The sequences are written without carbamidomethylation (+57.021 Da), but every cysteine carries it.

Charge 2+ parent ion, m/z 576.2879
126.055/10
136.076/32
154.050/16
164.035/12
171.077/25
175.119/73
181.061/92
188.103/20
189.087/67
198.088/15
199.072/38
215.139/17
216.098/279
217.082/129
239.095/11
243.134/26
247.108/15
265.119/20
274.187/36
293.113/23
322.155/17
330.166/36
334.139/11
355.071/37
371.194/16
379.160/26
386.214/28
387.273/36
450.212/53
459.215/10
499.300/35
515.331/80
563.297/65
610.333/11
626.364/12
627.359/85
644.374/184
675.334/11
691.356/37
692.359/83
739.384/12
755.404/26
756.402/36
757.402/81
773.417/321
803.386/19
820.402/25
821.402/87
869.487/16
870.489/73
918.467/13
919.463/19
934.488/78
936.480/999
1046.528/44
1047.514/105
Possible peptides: {"SQYEEQLVR": "99%"}
Modifications: none | Calculated monoisotopic mass: 1150.5619 Da | Matched intensity: 63% | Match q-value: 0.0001 | Measured neutral mass: 1150.561 Da
Fragment matches:
* 936.480 = y7
* 773.417 = y6
* 216.098 = b2
* 644.374 = y5
* 1047.514 = y8-NH3
* 515.331 = y4
* 175.119 = y1
* 1046.528 = y8-H2O
* 199.072 = b2-NH3
* 387.273 = y3
* 274.187 = y2
* 136.076 = immonium Y
* 755.404 = y6-H2O
* 379.160 = b3
* 293.113 = internal-YE
* 265.119 = internal-YE-CO
* 188.103 = a2
* 371.194 = internal-EQL
* 198.088 = b2-H2O
* 918.467 = y7-H2O
* 626.364 = y5-H2O

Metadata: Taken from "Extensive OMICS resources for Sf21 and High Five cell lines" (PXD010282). Species in the dataset: Spodoptera frugiperda and Trichoplusia ni. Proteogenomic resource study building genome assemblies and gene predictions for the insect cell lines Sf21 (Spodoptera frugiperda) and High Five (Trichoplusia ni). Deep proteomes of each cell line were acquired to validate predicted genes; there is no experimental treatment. Experimental condition: strain: High Five; material: cells; extract: tryptic peptides, high pH reversed-phase prefractionated; method: MaxQuant Andromeda peak list, HCD FTMS. Digestion protease: trypsin. Fragment peaks have been charge-reduced to 1+ wherever their charge could be determined.